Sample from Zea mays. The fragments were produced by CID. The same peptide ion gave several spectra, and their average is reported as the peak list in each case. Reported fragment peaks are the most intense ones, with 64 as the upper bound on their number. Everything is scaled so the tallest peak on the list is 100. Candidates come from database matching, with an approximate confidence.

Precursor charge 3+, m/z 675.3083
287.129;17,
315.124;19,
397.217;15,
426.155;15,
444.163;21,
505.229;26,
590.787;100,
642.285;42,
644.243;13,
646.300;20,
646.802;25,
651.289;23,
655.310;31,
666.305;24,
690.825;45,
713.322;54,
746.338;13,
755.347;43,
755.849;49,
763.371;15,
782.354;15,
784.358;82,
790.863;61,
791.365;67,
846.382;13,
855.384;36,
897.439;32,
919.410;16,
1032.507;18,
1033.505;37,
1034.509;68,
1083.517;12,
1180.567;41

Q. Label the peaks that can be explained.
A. 505.229 is y5 | 642.285 is y6 | 713.322 is y7 | 784.358 is y8 | 897.439 is y9 | 1083.517 is y10 | 1180.567 is y11 | 590.787 is y11(2+) | 655.310 is y12(2+) | 690.825 is y13(2+) | 755.347 is y14(2+) | 790.863 is y15(2+) | 855.384 is y16(2+) | 919.410 is y18(2+) | 315.124 is b4 | 444.163 is b5 | 644.243 is b7 | 646.300 is y12-H2O(2+) | 746.338 is y14-H2O(2+) | 782.354 is y15-NH3(2+) | 426.155 is b5-H2O | 287.129 is a4 | 397.217 is PWL internal | 646.802 is y12-H2O(2+)+i | 755.849 is y14(2+)+i | 791.365 is y15(2+)+i

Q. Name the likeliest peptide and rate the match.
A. {"ADGAEAEAEPWLAAHGDASR": "99%"}

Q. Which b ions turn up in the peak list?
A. b4, b5 and b7.

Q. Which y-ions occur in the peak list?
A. y5, y6, y7, y8, y9, y10, y11, y12, y13, y14, y15, y16 and y18.

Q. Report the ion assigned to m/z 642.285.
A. The ion y6 accounts for m/z 642.285: the last 6 residues (HGDASR), charge 1+.